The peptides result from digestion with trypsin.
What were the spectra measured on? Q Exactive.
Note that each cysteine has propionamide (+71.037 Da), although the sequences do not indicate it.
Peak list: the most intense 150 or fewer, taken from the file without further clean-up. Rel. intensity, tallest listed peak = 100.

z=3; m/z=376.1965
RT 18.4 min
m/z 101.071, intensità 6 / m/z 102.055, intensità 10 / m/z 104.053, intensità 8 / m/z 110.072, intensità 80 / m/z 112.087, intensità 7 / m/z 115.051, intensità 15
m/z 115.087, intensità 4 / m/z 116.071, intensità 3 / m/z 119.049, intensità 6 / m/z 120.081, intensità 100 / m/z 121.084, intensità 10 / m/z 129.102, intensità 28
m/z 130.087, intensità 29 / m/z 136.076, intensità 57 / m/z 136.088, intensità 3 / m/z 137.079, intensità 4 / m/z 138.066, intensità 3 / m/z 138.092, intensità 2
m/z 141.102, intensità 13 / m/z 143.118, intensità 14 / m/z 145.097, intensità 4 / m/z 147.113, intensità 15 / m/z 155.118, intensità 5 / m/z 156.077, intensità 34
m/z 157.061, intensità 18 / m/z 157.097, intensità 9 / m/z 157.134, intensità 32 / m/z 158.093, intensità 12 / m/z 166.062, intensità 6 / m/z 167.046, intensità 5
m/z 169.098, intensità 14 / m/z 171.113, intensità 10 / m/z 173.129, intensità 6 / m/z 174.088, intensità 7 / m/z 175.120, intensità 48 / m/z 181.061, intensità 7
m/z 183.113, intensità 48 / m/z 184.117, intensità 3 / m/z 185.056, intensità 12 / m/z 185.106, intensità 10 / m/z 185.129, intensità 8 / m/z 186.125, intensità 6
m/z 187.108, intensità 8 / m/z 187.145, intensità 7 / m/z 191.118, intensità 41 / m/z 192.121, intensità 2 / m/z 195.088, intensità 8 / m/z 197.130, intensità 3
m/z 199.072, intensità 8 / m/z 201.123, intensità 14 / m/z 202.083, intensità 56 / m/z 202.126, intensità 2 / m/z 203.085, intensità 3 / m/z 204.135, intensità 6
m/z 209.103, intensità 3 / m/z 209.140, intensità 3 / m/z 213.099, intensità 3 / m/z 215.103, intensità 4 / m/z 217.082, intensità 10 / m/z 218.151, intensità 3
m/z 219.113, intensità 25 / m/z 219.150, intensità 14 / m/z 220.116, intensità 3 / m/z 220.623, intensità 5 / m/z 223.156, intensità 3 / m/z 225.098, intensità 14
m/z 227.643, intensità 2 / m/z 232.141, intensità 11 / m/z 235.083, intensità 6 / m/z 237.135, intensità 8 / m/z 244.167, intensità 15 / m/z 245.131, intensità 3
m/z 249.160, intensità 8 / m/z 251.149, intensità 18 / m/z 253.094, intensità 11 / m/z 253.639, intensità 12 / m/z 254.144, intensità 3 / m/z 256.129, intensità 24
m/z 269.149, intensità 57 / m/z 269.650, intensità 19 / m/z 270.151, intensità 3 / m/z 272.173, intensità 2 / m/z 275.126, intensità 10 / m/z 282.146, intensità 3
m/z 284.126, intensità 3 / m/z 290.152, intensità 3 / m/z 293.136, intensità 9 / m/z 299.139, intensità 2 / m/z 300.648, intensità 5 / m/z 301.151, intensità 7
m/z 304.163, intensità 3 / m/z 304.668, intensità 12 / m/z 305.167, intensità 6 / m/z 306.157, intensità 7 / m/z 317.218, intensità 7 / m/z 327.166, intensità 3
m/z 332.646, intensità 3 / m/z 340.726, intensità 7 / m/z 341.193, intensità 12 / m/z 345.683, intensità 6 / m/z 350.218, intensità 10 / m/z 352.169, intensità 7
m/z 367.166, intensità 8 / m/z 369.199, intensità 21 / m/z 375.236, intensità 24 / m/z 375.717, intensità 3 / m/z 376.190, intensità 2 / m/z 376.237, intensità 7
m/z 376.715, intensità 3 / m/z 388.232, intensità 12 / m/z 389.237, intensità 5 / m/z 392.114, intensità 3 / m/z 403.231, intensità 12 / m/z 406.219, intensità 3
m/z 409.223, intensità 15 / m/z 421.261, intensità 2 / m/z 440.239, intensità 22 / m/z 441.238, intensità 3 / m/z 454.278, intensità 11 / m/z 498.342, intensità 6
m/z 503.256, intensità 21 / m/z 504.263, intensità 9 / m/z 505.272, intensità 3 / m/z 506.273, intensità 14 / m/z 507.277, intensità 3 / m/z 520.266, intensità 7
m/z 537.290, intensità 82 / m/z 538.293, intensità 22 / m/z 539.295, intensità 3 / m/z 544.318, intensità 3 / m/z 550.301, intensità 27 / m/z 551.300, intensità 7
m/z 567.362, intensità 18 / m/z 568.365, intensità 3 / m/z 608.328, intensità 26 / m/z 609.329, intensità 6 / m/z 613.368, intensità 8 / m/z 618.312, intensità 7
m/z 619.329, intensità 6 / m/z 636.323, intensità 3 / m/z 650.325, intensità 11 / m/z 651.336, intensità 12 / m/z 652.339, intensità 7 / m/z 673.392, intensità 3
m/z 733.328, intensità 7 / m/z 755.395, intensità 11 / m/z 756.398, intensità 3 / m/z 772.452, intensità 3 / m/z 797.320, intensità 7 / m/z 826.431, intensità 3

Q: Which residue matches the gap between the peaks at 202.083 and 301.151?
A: A difference of 99.068 is observed; it matches valine (V), residue mass 99.068.

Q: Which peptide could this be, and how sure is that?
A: SNVAFAPAHGR
Chance of being right: 99%

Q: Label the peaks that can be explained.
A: 175.120 is y1, 232.141 is y2, 369.199 is y3, 185.106 is y3²⁺, 440.239 is y4, 220.623 is y4²⁺, 537.290 is y5, 269.149 is y5²⁺, 608.328 is y6, 304.668 is y6²⁺, 755.395 is y7, 826.431 is y8, 202.083 is b2, 301.151 is b3, 158.093 is y1-NH3, 352.169 is y3-NH3, 185.056 is b2-NH3, 284.126 is b3-NH3, 174.088 is a2, 290.152 is int AFA, 306.157 is int PAH, 110.072 is imm(H), 112.087 is imm(R-NH3), 120.081 is imm(F), 121.084 is imm(F)+i, 203.085 is b2+i, 269.650 is y5²⁺+i, 270.151 is y5²⁺+2i, 305.167 is y6²⁺+i, 441.238 is y4+i, 538.293 is y5+i, 539.295 is y5+2i, 609.329 is y6+i, 756.398 is y7+i

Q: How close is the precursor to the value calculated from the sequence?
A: Against the calculated m/z of 376.1966, the error is -0.2 ppm.

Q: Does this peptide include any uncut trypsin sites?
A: Zero missed sites.

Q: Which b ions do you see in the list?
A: b2 and b3.